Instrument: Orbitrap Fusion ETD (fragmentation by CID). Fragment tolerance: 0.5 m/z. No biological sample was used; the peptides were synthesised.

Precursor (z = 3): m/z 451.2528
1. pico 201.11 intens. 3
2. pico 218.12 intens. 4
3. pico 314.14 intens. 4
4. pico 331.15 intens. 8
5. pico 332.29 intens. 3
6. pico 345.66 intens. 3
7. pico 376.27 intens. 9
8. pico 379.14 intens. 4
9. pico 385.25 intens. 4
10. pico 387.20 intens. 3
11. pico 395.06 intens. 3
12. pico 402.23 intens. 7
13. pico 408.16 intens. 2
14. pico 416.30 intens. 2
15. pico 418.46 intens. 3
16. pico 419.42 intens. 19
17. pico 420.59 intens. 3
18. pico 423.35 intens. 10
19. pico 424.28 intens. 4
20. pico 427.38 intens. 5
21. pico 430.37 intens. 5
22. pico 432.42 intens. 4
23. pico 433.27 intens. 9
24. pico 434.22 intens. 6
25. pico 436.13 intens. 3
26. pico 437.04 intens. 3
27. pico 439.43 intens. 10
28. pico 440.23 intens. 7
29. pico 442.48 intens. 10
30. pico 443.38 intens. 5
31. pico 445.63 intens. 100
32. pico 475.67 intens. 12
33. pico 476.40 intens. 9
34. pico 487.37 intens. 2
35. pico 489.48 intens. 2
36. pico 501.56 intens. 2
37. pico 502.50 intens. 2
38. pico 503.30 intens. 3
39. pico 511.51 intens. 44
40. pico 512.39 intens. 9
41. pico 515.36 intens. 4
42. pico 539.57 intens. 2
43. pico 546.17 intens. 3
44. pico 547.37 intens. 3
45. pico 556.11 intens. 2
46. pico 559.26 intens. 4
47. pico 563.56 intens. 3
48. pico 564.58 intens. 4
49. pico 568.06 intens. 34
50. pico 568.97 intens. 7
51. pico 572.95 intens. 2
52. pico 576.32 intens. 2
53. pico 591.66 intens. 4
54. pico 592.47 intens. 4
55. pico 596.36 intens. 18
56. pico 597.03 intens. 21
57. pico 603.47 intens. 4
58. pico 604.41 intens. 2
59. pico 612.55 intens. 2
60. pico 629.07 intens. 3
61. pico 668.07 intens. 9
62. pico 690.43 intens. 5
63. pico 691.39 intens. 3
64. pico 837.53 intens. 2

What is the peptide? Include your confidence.
C(cam)GLAIFSKQISK (prob. 99%)

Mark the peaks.
445.63 prec-H2O+++, 511.51 y9++, 568.06 y10++, 419.42 y7++, 596.36 y11++, 475.67 y8++, 439.43 b8++, 331.15 b3, 402.23 b4, 690.43 y6, 515.36 b5, 218.12 b2, 837.53 y7

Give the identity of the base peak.
The ion at m/z 445.63 is prec-H2O+++, corresponding to the whole peptide after loss of water.